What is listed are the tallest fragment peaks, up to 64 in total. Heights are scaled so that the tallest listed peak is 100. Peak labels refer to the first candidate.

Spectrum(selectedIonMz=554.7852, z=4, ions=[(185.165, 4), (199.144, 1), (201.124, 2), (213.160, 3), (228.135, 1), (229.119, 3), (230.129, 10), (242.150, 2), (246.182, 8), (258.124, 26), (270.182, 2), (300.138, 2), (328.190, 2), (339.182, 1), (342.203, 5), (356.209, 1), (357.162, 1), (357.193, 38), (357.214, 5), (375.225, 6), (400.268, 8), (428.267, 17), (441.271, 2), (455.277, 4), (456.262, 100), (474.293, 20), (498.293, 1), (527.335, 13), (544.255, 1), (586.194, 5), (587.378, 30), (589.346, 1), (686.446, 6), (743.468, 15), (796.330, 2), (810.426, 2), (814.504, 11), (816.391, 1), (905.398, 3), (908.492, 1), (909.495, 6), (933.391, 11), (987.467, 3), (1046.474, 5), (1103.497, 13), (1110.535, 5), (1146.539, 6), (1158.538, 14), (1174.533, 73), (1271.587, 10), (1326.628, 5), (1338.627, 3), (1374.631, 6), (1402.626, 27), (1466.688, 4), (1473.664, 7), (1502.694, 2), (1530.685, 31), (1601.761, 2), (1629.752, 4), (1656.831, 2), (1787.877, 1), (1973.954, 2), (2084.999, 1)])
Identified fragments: 185.165 [int. VI-CO], 201.124 [int. VE-CO], 213.160 [int. VI], 228.135 [int. AGV], 229.119 [int. VE], 242.150 [int. IGA], 246.182 [y2], 270.182 [int. GVI], 300.138 [int. APM], 342.203 [int. IVE], 357.162 [int. GAPM], 357.214 [y3-H2O], 375.225 [y3], 441.271 [int. VIVE], 474.293 [y4], 586.194 [b5], 587.378 [y5], 589.346 [int. PLHIGA], 686.446 [y6], 743.468 [y7], 796.330 [b7], 814.504 [y8], 905.398 [a8], 933.391 [b8], 1046.474 [b9], 1103.497 [b10], 1110.535 [b11-CH4SO], 1146.539 [a11], 1174.533 [b11], 1271.587 [b12], 1338.627 [b13-CH4SO], 1374.631 [a13], 1402.626 [b13], 1466.688 [b15-CH4SO], 1473.664 [b14], 1502.694 [a15], 1530.685 [b15], 1601.761 [a16], 1629.752 [b16]
Assignment: ADM(ox)HDPLHIGAPMAGVIVEVK
Conf.: 0.99
Runners-up: -
Mods: oxidation on M3
Backbone bonds with an ion: 14 of 20
Neutral mass: 2215.112 Da

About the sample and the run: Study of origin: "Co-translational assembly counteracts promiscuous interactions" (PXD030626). Source organism: Saccharomyces cerevisiae. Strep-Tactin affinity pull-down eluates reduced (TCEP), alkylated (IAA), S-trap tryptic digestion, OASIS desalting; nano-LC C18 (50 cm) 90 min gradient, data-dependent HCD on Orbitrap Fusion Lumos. Conditions of this sample: material: affinity pull-down eluate. Proteins were subjected to digestion with trypsin. Data acquired on Orbitrap Fusion Lumos. Where isotope peaks gave a fragment's charge, it was converted to its singly charged m/z.